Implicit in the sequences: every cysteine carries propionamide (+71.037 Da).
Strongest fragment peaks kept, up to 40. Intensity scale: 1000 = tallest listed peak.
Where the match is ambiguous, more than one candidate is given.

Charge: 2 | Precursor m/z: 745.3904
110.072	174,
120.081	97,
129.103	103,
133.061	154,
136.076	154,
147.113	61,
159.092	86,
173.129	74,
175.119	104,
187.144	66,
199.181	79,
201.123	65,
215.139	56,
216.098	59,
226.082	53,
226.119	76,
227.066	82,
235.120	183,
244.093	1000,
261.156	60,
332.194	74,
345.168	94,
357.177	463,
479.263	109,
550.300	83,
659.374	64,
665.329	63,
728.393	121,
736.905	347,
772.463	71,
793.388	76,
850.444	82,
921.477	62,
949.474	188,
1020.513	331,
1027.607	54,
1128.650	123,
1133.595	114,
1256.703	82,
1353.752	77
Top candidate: DQLIAGVQDAFANK - 0.99
Modified residues: none
Elemental formula: C65H104N18O22
Theoretical neutral mass: 1488.7573 Da
Precursor error: +6.0 ppm
Bonds covered: 11 of 13
Peak annotations:
147.113,y1 +K
261.156,y2 +N
332.194,y3 +A
479.263,y4 +F
550.300,y5 +A
665.329,y6 +D
793.388,y7 +Q
949.474,y9 +GV
1020.513,y10 +A
1133.595,y11 +I
244.093,b2 +DQ
357.177,b3 +L
129.103,y1-H2O
226.082,b2-H2O
227.066,b2-NH3
216.098,a2
120.081,imm F

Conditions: The digest was prepared with trypsin. These spectra were measured on Q Exactive.